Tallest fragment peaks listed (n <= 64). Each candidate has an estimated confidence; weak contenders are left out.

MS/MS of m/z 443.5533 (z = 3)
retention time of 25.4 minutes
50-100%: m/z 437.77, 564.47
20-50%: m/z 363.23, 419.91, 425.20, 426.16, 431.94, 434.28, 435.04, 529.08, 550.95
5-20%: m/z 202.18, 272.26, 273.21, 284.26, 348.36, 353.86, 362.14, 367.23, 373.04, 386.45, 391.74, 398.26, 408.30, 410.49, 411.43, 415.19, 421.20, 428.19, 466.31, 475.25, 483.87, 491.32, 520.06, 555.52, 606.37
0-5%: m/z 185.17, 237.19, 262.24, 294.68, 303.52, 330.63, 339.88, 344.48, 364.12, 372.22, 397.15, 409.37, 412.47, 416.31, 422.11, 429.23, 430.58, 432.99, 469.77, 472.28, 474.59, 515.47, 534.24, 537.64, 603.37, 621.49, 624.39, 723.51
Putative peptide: NM(+15.99)TAEFKKTDK (0.30); else something unlisted (0.70)
Ions assigned:
491.32	y4
434.28	b4
419.91	b7 2+
363.23	y3 or b3
483.87	y8 2+ or b8 2+
437.77	precursor-H2O 3+

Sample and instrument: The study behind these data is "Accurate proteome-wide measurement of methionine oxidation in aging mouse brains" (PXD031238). This sample is of Mus musculus origin. Sample details: strain: C57BL/6; material: brain cortex. The proteins had been digested by trypsin. Instrument: Orbitrap Fusion Lumos (fragmentation by CID). Fragment masses are of low resolution, good to about 0.5 m/z.